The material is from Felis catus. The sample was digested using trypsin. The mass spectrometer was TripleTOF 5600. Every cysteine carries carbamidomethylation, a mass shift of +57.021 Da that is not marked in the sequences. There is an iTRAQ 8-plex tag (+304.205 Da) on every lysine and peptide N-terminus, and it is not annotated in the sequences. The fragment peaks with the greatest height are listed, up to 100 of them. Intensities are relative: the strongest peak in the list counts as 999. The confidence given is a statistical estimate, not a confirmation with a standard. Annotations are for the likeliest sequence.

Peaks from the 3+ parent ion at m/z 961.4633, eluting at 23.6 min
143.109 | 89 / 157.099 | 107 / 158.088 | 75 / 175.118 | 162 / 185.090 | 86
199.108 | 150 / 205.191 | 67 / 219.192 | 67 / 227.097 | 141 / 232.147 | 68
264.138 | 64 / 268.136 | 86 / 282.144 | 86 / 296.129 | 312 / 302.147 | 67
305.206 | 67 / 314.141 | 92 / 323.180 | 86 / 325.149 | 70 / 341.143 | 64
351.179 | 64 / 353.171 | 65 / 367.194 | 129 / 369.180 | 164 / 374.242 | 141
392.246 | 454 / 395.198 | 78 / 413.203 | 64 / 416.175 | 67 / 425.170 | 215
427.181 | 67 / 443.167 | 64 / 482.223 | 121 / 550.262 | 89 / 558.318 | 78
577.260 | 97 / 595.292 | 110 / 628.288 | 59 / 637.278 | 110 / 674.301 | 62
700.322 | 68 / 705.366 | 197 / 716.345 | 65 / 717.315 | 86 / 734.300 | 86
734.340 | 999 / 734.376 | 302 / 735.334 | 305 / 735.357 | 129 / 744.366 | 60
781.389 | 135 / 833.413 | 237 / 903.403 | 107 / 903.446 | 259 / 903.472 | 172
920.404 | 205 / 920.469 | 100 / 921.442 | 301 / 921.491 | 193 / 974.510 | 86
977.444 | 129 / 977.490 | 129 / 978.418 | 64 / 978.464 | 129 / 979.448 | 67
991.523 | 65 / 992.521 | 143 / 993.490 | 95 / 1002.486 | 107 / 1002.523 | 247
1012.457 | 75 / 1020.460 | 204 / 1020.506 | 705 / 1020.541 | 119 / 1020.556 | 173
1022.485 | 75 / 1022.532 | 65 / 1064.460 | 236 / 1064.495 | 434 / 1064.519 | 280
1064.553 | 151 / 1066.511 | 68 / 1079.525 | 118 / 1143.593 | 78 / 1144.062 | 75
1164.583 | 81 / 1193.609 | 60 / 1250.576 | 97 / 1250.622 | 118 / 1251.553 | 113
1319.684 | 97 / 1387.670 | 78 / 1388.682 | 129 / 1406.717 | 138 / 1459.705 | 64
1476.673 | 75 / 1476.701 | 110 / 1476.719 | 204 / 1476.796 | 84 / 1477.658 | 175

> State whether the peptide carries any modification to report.
No, none to report.

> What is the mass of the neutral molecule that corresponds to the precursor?
Result 2881.368 Da; calc: (m/z − 1.00728) × 3.

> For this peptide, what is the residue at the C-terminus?
Arginine (R)

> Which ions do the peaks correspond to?
y1 at 175.118, y6 at 550.262, y7 at 637.278, y8 at 734.340, y9 at 833.413, y12 at 1064.495, y14 at 1250.576, y16 at 1476.701, b1 at 392.246, b4 at 705.366, b6 at 921.442, b7 at 1020.506, b10 at 1319.684, b11 at 1406.717, y3-NH3 at 302.147, y8-H2O at 716.345, y8-NH3 at 717.315, y10-NH3 at 903.403, b3-H2O at 558.318, b6-H2O at 903.446, b7-H2O at 1002.523, b11-H2O at 1388.682, a7 at 992.521, internal ESVP at 413.203, internal PSSGS at 416.175

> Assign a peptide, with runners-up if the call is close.
SPSEESVPTTSPESVSGSVPSSGSSGR (99%)

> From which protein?
UV excision repair protein RAD23 (RAD23A, A0ABI8ARV7), residues 114 to 140.

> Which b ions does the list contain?
b1, b4, b6, b7, b10 and b11.

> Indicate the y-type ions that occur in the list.
y1, y6, y7, y8, y9, y12, y14 and y16.

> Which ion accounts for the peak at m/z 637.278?
That's y7 at m/z 637.278, in other words the last 7 residues (SSGSSGR), charge 1+.